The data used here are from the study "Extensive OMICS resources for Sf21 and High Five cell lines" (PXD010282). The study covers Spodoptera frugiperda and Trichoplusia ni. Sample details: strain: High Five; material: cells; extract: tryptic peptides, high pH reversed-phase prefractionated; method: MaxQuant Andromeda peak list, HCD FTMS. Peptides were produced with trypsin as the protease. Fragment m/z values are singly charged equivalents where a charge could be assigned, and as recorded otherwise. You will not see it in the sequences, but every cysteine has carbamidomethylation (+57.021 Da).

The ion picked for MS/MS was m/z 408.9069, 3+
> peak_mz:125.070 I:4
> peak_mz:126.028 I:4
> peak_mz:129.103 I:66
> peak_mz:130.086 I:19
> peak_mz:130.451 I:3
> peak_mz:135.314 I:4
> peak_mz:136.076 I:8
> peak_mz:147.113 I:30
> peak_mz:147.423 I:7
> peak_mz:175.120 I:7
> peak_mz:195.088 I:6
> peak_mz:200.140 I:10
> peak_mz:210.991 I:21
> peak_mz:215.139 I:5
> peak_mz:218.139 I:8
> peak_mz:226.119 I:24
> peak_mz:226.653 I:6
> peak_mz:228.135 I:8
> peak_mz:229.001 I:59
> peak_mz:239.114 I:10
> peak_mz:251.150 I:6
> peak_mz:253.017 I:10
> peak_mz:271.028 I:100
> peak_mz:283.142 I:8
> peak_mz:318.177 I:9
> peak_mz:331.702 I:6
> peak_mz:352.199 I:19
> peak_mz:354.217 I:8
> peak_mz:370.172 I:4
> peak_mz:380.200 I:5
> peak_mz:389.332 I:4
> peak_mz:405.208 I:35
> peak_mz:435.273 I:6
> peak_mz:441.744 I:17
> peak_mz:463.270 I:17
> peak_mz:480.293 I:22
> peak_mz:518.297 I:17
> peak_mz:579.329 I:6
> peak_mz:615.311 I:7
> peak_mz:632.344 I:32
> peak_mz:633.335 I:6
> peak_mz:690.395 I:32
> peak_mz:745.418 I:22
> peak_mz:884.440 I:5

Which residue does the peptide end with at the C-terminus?
Lysine [K].

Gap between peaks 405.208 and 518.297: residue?
The gap comes to 113.089. The residue that fits is leucine or isoleucine (L/I), residue mass 113.084.

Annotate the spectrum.
mz,ion
147.11,y1 +K
318.18,y3 +GN
405.21,y4 +S
518.30,y5 +L
632.34,y6 +N
745.42,y7 +L
441.74,y8(2+) +H
480.29,b4
354.22,b6(2+) +LN
129.10,y1-H2O
130.09,y1-NH3
615.31,y6-NH3
463.27,b4-NH3
690.40,b6-NH3
352.20,internal LTH

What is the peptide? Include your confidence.
KLTHLNLSGNK
How sure: 0.99
Alternative assignments: n/a

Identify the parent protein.
Acidic leucine-rich nuclear phosphoprotein 32 family member A (SFRICE_023928, A0A2H1W8B2, Spodoptera frugiperda), residues 84 to 94 (not unique: other genes encoding it, 2).

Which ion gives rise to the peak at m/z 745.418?
Identity of m/z 745.418: y7 - the last 7 residues (LNLSGNK), charge 1+.

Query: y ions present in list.
y1, y3, y4, y5, y6, y7 and y8.

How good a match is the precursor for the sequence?
Theoretical m/z 408.9068; mass error +0.2 ppm.